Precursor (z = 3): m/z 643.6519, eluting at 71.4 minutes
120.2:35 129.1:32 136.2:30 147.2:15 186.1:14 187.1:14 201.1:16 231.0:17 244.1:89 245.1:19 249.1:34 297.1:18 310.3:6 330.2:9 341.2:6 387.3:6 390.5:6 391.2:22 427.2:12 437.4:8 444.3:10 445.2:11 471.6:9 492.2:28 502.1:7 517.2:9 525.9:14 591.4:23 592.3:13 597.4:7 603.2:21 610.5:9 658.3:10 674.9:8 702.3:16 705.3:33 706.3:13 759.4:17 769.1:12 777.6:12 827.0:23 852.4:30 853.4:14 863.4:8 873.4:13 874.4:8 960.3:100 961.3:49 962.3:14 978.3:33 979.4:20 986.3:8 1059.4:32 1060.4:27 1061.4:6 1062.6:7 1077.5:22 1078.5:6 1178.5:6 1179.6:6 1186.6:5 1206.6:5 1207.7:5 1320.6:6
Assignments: {"147.2": "y(1)+ +K", "244.1": "y(2)+ +P", "391.2": "y(3)+ +F", "492.2": "y(4)+ +T", "705.3": "y(6)+ +NV", "852.4": "y(7)+ +F", "777.6": "y(13)++", "827.0": "y(14)++ +V", "863.4": "b(7)+", "978.3": "b(8)+ +D", "1077.5": "b(9)+ +V", "129.1": "y(1)-H2O+", "960.3": "b(8)-H2O+", "1059.4": "b(9)-H2O+", "1206.6": "b(10)-H2O+", "1320.6": "b(11)-H2O+", "249.1": "a(2)+", "591.4": "y(10)++ or y(5)+", "120.2": "immonium F", "706.3": "y(6)+ isotope", "853.4": "y(7)+ isotope", "961.3": "b(8)-H2O+ isotope", "979.4": "b(8)+ isotope", "1078.5": "b(9)+ isotope"}
Peptide candidates:
1. EFVTRDDDVFNVTFPK (99%)
Elemental formula: C88H129N21O28
Matched intensity: 60%
Cleavages seen: 10 of 15
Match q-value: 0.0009
Order not shown by the fragments: E1-F2, T4-D7, N11-V12

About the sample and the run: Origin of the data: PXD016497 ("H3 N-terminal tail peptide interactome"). Sampled organism(s): Xenopus laevis. Sample conditions: material: egg extract; extract: biotinylated H3.3 N-terminal tail peptide pull-down, streptavidin beads. The digesting enzyme was trypsin. How were the spectra acquired? On Orbitrap Fusion, using HCD. Fragment masses are of low resolution, good to about 0.5 m/z.